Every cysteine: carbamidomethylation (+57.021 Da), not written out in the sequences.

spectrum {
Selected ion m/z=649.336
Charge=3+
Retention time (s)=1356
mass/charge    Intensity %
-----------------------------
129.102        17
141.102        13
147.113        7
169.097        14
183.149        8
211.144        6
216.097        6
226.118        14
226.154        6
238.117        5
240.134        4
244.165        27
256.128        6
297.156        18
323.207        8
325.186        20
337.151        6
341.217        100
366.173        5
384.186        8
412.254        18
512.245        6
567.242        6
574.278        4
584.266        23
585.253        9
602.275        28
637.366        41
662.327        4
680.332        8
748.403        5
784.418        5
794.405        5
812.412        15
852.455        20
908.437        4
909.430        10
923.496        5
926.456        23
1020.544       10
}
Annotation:
mz,ion
341.217,y3
637.366,y6
602.275,b5
244.165,y2
926.456,b8
584.266,b5-H2O
852.455,y8
325.186,int. PLN
412.254,y4
297.156,int. PQA
129.102,y1-H2O
812.412,b7
226.118,int. QP
169.097,int. PA
141.102,int. PA-CO
1020.544,y10
909.430,b8-NH3
585.253,b5-NH3
323.207,y3-H2O
384.186,int. PASQ
183.149,int. PL-CO
147.113,y1
216.097,int. SQ
226.154,y2-H2O
211.144,int. PL
256.128,int. PAS
238.117,int. PAS-H2O
748.403,y7-NH3
923.496,y9
794.405,b7-H2O
784.418,a7
240.134,b2-H2O
574.278,a5
908.437,b8-H2O
First choice: KEDQTPLNPASQPQAPPK
Chance of being right: 99%
Share of listed intensity explained: 94%

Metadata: Recorded for this sample: run type: standard. Fragmentation by HCD. The sample consists of synthetic peptides.